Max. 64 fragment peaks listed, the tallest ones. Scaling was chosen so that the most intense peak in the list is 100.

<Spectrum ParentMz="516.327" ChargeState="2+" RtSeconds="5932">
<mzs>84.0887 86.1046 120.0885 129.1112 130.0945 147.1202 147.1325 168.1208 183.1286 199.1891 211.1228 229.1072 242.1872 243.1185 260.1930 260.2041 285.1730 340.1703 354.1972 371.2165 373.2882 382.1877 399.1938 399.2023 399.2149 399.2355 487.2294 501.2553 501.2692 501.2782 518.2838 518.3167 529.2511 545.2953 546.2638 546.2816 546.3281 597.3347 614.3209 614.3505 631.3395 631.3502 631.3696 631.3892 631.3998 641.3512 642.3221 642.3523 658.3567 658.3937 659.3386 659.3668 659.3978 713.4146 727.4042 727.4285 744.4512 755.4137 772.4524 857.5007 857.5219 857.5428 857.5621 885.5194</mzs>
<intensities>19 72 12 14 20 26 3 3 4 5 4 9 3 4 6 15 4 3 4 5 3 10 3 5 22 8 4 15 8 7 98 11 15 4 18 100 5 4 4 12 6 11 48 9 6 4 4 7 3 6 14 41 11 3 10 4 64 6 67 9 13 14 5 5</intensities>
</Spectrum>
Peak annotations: a1 = 129.11, b2-NH3 = 211.12, y2-H2O = 242.19, y2 = 260.19, b3 = 285.17, a4 = 371.22, y3 = 373.29, b4-NH3 = 382.19, b4 = 399.21, a5 = 518.28, b5-NH3 = 529.25, b5 = 546.28, a6 = 631.37, b6-H2O = 641.35, b6-NH3 = 642.35, b6 = 659.37, a7 = 744.45, b7-NH3 = 755.41, b7 = 772.45, a8 = 857.54, b8 = 885.52
Plausible peptides:
- RAGNFILIK - very high, 98%
Modifications: none; Molecular formula: C48H82N14O11; Calculated mass: 1030.6287 Da; Cleavages seen: 6 of 8; Species: Helicobacter pylori; Residues the ladder does not order: R1-G3

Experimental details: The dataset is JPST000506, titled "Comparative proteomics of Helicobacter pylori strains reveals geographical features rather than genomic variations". The sample: organism: Helicobacter pylori. Proteins were proteolysed with trypsin.